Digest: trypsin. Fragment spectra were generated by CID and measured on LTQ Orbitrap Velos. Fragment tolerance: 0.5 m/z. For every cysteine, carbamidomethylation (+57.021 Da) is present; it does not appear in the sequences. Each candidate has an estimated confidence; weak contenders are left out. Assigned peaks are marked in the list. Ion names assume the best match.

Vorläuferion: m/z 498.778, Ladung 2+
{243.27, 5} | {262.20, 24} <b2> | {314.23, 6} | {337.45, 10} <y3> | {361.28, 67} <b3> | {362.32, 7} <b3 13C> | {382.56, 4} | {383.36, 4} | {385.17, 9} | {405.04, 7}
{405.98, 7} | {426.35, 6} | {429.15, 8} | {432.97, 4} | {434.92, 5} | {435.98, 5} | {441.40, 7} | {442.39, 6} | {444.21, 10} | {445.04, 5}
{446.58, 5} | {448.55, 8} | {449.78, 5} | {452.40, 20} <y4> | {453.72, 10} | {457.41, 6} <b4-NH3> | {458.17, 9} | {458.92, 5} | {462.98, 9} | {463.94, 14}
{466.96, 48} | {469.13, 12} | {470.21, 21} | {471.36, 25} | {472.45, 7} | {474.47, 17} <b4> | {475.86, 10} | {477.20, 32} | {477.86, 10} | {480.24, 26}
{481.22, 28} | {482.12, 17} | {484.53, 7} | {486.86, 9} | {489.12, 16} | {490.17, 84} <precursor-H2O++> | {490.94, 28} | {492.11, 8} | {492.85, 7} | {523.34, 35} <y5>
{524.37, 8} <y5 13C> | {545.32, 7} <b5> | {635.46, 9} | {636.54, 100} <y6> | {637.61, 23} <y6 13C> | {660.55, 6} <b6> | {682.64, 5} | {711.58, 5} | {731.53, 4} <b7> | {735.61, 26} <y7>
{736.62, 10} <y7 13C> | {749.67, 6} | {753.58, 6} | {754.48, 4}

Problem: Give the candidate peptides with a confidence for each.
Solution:
1) M[Oxidation]NVLADALK[Label:13C(6)] (0.98)

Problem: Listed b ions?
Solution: b2, b3, b4, b5, b6 and b7.

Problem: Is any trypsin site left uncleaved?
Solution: No.